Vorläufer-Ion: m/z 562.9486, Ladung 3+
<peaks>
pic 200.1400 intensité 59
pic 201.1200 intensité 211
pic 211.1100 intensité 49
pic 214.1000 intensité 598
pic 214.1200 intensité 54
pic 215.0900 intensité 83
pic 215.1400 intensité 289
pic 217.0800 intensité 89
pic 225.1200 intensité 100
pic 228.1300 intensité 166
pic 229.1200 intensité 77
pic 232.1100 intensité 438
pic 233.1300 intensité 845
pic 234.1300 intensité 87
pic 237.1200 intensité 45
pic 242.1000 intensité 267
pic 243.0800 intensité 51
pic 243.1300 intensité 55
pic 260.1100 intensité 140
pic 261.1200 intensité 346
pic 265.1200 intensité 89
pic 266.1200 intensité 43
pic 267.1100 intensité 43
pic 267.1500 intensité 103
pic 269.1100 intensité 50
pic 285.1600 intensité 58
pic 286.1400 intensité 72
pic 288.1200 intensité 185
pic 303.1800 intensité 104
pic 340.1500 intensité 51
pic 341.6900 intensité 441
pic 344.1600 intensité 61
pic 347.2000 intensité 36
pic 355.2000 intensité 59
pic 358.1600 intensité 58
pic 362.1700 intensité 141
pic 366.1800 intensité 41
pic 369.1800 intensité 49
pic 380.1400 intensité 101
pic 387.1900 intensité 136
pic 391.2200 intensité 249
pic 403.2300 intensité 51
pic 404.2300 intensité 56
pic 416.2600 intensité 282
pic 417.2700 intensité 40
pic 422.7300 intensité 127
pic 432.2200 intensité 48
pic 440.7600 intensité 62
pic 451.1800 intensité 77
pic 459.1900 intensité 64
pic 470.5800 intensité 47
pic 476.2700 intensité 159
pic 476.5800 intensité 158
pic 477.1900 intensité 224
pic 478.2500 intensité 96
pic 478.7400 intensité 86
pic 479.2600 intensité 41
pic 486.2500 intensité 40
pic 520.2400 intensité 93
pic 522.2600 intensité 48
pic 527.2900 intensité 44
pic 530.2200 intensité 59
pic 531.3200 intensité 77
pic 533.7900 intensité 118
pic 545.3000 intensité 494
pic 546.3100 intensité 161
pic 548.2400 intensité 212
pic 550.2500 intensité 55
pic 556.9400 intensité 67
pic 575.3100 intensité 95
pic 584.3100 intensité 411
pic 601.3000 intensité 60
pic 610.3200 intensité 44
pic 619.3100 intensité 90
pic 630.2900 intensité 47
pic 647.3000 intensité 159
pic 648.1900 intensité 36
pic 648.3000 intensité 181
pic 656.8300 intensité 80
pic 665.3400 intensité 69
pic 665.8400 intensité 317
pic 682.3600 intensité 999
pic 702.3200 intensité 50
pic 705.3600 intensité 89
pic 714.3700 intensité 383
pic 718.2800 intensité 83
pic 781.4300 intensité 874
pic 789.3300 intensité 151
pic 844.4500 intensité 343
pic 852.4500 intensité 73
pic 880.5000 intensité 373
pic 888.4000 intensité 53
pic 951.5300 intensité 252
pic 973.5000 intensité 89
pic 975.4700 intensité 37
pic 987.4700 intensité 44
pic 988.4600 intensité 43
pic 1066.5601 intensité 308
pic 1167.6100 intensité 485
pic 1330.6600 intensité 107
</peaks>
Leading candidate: QMPYTDAVVHEIQR [high, 99%]
PTMs: none; Formula: C73H115N21O23S; Monoisotopic mass: 1685.8195 Da; Precursor mass error: +2.6 ppm; Intensity explained: 60%; Bonds covered: 11 of 13; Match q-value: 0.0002; Organism: Rattus norvegicus; Neutral mass: 1685.824 Da; Stretches of unproven order: Q1-M2, Q13-R14
Annotated peaks: {"682.3600": "y5", "781.4300": "y6", "545.3000": "y4", "1167.6100": "y10", "341.6900": "y5²⁺", "232.1100": "a2", "584.3100": "y10²⁺", "714.3700": "y12²⁺", "880.5000": "y7", "665.8400": "y11²⁺", "1066.5601": "y9", "416.2600": "y3", "242.1000": "b2-H2O", "951.5300": "y8", "391.2200": "y6²⁺", "288.1200": "internal TDA", "476.2700": "y8²⁺", "647.3000": "internal PYTDAV", "476.5800": "y12³⁺", "789.3300": "b7-H2O", "362.1700": "internal PYT", "260.1100": "b2", "387.1900": "internal TDAV", "533.7900": "y9²⁺", "1330.6600": "y11", "303.1800": "y2", "575.3100": "y10-H2O²⁺", "265.1200": "internal YT", "217.0800": "internal TD", "705.3600": "y12-H2O²⁺", "718.2800": "b6-H2O", "656.8300": "y11-H2O²⁺", "451.1800": "internal YTDA", "286.1400": "internal DAV", "665.3400": "y5-NH3", "556.9400": "parent-H2O³⁺", "440.7600": "y7²⁺", "344.1600": "internal PYT-H2O", "888.4000": "b8-H2O", "243.0800": "b2-NH3", "527.2900": "y4-H2O", "987.4700": "b9-H2O", "988.4600": "b9-NH3", "267.1100": "internal HE", "479.2600": "internal VHEI"}

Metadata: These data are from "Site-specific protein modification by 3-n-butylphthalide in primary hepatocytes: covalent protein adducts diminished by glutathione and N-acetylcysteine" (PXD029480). Source organism: Rattus norvegicus. Digestion of the proteins employed trypsin. MS instrument: Q Exactive HF-X.